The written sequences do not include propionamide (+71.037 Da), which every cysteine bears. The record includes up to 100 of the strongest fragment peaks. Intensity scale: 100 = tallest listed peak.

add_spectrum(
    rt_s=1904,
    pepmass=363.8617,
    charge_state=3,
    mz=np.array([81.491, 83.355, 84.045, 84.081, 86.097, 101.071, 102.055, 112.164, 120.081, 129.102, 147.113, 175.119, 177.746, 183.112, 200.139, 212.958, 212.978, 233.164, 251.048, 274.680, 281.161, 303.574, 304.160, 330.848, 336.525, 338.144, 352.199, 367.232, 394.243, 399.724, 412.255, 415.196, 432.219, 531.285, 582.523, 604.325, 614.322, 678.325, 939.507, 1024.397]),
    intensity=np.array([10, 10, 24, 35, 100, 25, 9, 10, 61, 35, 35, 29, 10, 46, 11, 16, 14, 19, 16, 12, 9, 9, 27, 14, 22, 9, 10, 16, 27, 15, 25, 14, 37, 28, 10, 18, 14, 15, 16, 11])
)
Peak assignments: 86.097 Imm-L/I, 432.219 y3, 175.119 y1, 531.285 y4, 394.243 b4-H2O, 304.160 y2, 101.071 a1, 412.255 b4, 84.045 Imm-E-H2O, 678.325 y5, 415.196 y3-NH3, 614.322 y5-CH4SO, 200.139 a2, 281.161 b3-H2O, 102.055 Imm-E
Leading candidate: QVALM(ox)VQER [high]
PTMs: oxidation on M5; Chemical formula: C45H80N14O15S; Calculated mass: 1088.5648 Da; Matched intensity: 45%; Bonds covered: 5 of 8; Taxon: Bos taurus; Observed mass: 1088.563 Da; Residues whose order the peaks leave open: Q1-L4

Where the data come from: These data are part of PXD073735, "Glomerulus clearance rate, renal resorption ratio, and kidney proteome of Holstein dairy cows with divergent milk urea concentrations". The biological source of the sample is Bos taurus. Recorded for this sample: strain: German Holstein; material: kidney cortex and medulla; medium: total mixed ration, 15% crude protein. Proteolysis: trypsin. Run on Q Exactive HF.